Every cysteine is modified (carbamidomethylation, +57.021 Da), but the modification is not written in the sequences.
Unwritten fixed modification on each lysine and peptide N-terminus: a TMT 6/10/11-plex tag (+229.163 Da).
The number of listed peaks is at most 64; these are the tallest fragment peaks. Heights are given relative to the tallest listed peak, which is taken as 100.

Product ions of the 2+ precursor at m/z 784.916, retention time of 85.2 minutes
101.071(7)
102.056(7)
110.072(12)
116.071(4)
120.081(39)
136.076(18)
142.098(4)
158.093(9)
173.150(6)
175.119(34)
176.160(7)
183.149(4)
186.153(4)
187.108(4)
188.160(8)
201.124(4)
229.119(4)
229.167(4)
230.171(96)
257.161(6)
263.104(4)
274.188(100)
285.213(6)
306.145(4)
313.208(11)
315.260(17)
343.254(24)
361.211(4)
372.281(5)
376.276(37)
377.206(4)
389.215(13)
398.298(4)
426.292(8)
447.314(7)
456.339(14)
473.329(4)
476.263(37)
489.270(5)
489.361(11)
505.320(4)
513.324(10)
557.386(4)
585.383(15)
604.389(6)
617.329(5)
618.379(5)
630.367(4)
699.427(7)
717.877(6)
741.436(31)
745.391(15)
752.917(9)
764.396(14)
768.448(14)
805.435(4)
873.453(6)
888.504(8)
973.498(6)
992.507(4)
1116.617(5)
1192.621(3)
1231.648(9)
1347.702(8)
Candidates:
#1 M(ox)LSLDFLDDVR: 99%
Modified residues: oxidation on M1
Chemical formula: C66[13C]4H114N15[15N]O22S
Calculated mass: 1567.8119 Da
Explained intensity: 52%
Cleavages seen: 7 of 10
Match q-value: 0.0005
Protein: Signal peptidase complex catalytic subunit SEC11A (Sec11a, Q9R0P6)
Location: 1-11
Organism: Mus musculus
Observed mass: 1567.817 Da
Order not fixed by the main ion series: L2-S3, L4-D5, L7-D8
Peak assignments: 120.081 = imm(F); 158.093 = y1-17; 175.119 = y1; 230.171 = whole tag; 257.161 = y2-17; 274.188 = y2; 377.206 = b1; 389.215 = y3; 426.292 = b2-64; 489.270 = int(LDFL); 513.324 = b3-64; 617.329 = y5; 741.436 = b5-64; 752.917 = p-64(2+); 764.396 = y6; 805.435 = b5; 888.504 = b6-64; 992.507 = y8; 1116.617 = b8-64; 1192.621 = y10; 1231.648 = b9-64

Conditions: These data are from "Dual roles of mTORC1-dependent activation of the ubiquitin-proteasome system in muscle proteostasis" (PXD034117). Organism(s): Mus musculus. Sample details: material: skeletal muscle. The protease used was trypsin. The instrument in this experiment was Q Exactive HF.